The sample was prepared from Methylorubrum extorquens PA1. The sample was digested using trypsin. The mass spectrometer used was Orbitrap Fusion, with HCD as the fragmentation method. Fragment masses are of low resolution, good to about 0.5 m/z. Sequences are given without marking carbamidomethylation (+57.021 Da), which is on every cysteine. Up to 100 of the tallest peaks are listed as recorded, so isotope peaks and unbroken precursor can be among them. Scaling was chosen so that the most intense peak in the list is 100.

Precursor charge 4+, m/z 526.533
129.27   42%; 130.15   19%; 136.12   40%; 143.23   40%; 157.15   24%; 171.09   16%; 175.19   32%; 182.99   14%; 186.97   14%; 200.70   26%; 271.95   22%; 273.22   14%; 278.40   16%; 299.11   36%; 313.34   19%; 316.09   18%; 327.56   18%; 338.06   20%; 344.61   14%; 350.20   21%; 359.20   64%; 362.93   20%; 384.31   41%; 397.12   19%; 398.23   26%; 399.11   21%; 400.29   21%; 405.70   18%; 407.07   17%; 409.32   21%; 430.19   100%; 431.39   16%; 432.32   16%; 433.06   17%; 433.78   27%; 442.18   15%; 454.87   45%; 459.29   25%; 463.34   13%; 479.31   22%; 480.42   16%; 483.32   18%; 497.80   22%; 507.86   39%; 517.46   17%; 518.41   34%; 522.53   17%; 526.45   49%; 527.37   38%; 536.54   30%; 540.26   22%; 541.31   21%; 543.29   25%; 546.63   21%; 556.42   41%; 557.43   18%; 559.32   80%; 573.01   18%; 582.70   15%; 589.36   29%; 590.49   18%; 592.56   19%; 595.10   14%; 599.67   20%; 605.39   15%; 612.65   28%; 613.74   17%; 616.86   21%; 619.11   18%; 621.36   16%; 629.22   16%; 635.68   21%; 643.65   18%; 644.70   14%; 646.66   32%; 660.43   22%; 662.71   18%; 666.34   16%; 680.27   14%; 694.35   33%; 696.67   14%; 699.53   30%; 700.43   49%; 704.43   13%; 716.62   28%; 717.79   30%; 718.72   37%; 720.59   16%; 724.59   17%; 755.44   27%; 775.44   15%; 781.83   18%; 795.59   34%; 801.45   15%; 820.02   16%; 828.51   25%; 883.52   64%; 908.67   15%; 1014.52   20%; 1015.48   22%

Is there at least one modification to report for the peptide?
None to report.

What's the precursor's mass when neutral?
2102.103 Da, i.e. (m/z − 1.00728) × 4.

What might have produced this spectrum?
SKKPVIAAIYGEEGTEASPR (prob. 99%)

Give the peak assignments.
y1 (175.19) | y3 (359.20) | y4 (430.19) | y5 (559.32) | y6 (660.43) | b7 (724.59) | b7++ (362.93) | b8 (795.59) | b9 (908.67) | b9++ (454.87) | b10++ (536.54) | b13++ (694.35) | y1-H2O (157.15) | imm Y (136.12) | y4 13C (431.39)

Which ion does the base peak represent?
The peak at m/z 430.19 comes from y4, that is, the last 4 residues (ASPR), charge 1+.

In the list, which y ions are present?
y1, y3, y4, y5 and y6.

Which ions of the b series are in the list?
b7, b8, b9, b10 and b13.

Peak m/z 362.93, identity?
m/z 362.93 is assigned as b7++, that is, the first 7 residues (SKKPVIA), charge 2+.